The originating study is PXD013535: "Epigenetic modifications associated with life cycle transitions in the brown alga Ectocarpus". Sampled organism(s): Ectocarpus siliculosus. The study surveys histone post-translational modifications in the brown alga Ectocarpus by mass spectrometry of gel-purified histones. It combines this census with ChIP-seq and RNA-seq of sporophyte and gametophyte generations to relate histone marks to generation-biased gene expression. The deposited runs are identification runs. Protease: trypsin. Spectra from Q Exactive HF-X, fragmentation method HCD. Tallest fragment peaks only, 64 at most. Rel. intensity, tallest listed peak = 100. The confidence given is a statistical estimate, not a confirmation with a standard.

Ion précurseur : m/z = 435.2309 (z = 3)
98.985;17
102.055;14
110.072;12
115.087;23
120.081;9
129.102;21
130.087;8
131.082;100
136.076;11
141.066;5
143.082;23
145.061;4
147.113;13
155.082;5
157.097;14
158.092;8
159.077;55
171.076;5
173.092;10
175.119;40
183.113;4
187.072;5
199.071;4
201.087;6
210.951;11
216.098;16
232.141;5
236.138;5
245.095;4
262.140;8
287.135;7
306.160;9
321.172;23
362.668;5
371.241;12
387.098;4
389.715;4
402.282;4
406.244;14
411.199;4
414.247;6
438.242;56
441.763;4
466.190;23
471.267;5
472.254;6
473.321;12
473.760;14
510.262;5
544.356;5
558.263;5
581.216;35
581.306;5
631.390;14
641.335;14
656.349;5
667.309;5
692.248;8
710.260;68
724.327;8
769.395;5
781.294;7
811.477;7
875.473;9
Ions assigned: 115.087: a2; 143.082: b2; 158.092: y1-NH3; 175.119: y1; 287.135: int(ATN); 389.715: y7++; 402.282: y3; 406.244: y8-CH4SO++; 411.199: b5-H2O; 438.242: y8++; 441.763: y9-CH4SO++; 473.321: y4; 473.760: y9++; 544.356: y5; 581.306: y11++; 631.390: y6; 811.477: y8-CH4SO; 875.473: y8
Best candidate: AATNAPM(+15.99)SAAVKR
Confidence in the match: 0.99
Mass error: -0.4 ppm
Backbone bonds with an ion: 9 of 12
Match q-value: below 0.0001
From protein: MRPL25 domain-containing protein (Esi_0058_0050, D7G4S4)
Taxon: Ectocarpus siliculosus
Observed mass: 1302.671 Da